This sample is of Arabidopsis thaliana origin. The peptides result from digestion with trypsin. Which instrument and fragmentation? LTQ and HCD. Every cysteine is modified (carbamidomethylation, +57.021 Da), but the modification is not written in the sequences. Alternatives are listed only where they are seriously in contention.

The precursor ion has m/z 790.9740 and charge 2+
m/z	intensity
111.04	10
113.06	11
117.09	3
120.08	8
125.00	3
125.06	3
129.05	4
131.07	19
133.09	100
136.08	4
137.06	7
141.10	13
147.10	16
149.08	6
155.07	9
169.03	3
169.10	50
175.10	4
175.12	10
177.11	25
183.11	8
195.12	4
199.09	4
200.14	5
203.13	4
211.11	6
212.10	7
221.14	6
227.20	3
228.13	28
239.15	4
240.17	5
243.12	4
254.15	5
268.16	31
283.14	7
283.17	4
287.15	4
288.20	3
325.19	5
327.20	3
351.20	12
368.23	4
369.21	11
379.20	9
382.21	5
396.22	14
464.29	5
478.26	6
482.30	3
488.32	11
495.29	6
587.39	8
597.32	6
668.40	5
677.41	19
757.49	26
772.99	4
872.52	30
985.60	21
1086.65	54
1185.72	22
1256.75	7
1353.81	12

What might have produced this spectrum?
LNPAVTLDGLVSLLR
Assignment confidence: 99%
Alternative assignments: none in contention

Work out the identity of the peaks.
y10 at 1086.65 | int PA at 169.10 | int PAV at 268.16 | y8 at 872.52 | b2 at 228.13 | y7 at 757.49 | y11 at 1185.72 | y9 at 985.60 | y13^2 at 677.41 | b4 at 396.22 | int PA-CO at 141.10 | y13 at 1353.81 | y4 at 488.32 | int PAVT at 369.21 | y1 at 175.12 | b4-NH3 at 379.20 | y5 at 587.39 | int NPA at 283.14 | int NP at 212.10 | y12 at 1256.75 | int PAVTLD at 597.32 | b5-NH3 at 478.26 | b2-NH3 at 211.11 | b5 at 495.29 | b3 at 325.19 | y13-H2O^2 at 668.40 | a2 at 200.14 | int NPAV at 382.21 | a4 at 368.23 | y2 at 288.20